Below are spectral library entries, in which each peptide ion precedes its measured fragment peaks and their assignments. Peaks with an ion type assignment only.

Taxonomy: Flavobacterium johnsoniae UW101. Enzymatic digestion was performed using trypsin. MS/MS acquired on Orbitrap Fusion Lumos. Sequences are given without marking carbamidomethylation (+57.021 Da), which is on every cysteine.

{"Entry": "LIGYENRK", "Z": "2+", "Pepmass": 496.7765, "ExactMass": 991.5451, "m_z": [129.101,130.085,136.075,147.112,171.112,193.096,199.179,221.090,227.174,284.196,355.182,383.694,417.255,440.236,546.296,709.357,748.367,749.357,766.379,879.464], "intensity": [12,6,9,13,2,5,56,3,12,3,2,15,7,8,11,9,2,6,100,10], "ion": ["y1-H2O","y1-NH3","imm Y","y1","IG internal","GY-CO internal","a2","GY internal","b2","b3","y5(2+)","y6(2+)","y3","y7(2+)","y4","y5","y6-H2O","y6-NH3","y6","y7"]}
Est. probability: 99%